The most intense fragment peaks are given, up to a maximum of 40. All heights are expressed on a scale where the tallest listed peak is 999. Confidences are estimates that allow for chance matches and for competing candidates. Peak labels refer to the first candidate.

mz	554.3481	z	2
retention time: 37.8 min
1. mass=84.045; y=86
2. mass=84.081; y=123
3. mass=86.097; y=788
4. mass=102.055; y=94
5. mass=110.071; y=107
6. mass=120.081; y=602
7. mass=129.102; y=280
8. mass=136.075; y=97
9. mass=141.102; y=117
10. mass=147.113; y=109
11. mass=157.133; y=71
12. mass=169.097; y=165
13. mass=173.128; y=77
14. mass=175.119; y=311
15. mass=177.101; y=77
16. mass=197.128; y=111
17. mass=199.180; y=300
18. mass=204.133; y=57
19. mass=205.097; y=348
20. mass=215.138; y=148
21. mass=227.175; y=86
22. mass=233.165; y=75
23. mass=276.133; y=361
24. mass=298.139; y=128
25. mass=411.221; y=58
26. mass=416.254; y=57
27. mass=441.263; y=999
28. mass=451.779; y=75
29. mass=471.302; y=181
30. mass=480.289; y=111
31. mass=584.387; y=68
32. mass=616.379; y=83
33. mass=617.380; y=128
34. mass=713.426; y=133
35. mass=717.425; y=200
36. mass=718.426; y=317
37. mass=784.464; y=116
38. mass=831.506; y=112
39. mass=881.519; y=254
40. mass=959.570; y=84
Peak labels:
* 175.119 = y1
* 471.302 = y4
* 584.387 = y5
* 713.426 = y6
* 784.464 = y7
* 881.519 = y8
* 441.263 = y8(2+)
* 227.175 = b2
* 199.180 = a2
* 141.102 = internal PA-CO
* 169.097 = internal PA
* 298.139 = internal PAE
* 411.221 = internal LPAE
* 84.045 = imm E-H2O
* 84.081 = imm K-NH3
* 86.097 = imm L/I
* 102.055 = imm E
Ranking:
1) LLPAELPAKR - 0.99
Molecular formula: C51H90N14O13; Calculated mass: 1106.6812 Da; Error: +0.4 ppm; Bonds covered: 6 of 9; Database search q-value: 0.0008; From protein: DNA-dependent protein kinase catalytic subunit (PRKDC, P78527); Position in protein: 2900-2909; Organism: Homo sapiens; Stretches of unproven order: P7-K9

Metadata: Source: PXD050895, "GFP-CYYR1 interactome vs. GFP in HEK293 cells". The origin of the sample is Homo sapiens. Sample details: strain: HEK293; material: cell lysate; extract: GFP-Trap affinity pull-down. Proteins were digested with trypsin. Fragmentation: HCD; instrument: Q Exactive HF-X.